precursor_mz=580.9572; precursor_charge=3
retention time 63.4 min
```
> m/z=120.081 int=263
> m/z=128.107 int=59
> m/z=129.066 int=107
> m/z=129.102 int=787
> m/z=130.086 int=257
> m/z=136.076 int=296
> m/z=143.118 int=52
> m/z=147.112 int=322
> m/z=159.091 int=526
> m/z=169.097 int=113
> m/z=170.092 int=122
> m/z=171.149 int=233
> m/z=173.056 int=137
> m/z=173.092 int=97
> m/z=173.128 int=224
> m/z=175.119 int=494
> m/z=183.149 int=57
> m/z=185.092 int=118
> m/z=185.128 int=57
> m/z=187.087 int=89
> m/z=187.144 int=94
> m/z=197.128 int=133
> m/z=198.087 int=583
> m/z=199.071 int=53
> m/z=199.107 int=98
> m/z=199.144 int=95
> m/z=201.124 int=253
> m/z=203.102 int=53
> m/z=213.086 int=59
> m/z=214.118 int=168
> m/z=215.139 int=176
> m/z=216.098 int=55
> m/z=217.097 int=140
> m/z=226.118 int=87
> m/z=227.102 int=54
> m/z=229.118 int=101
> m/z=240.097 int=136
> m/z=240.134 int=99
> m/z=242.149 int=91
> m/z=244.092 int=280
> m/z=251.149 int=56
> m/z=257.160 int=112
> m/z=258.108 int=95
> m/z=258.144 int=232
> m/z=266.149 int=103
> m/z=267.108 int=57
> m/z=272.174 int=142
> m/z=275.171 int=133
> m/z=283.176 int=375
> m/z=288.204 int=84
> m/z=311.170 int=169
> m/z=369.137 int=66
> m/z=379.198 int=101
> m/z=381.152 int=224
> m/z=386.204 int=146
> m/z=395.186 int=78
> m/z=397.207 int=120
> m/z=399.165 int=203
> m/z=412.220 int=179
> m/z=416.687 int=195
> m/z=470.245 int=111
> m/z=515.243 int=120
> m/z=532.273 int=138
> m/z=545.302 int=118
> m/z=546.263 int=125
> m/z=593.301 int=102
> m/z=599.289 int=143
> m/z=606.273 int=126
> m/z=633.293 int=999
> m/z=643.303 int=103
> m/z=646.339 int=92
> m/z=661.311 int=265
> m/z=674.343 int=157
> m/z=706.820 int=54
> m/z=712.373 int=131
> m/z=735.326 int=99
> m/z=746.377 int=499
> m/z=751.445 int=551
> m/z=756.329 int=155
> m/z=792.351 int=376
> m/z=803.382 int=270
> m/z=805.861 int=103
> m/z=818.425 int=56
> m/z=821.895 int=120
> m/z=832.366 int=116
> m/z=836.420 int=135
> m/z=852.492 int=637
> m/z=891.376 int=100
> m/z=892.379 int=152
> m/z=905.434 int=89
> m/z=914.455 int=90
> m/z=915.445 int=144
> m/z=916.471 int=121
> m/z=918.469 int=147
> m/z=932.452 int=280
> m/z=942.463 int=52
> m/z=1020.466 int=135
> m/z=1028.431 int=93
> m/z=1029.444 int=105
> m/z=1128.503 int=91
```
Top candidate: VNEHLKDIMEQEQK
Assignment confidence: almost certain
Modified residues: none; Error: -0.8 ppm; Matched intensity: 21%; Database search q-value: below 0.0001; Species: Mus musculus; Observed mass: 1739.850 Da
Identified fragments: y1 147.112, y2 275.171, y4 532.273, y5 661.311, y6 792.351, y7 905.434, y8 1020.466, b2 214.118, b5 593.301, b7 836.420, y1-18 129.102, y1-17 130.086, y2-18 257.160, y2-17 258.144, y3-18 386.204, y4-17 515.243, y5-18 643.303

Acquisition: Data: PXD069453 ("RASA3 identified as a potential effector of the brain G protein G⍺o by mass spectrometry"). Sampled organism(s): Mus musculus. Experimental condition: material: whole brain lysate immunoprecipitate; treatment: anti-Gαo IP, GTPγS; dose: 100 µM nucleotide; extract: gel plug in-gel tryptic digest. The peptides result from digestion with trypsin. Instrument: Q Exactive Plus, HCD.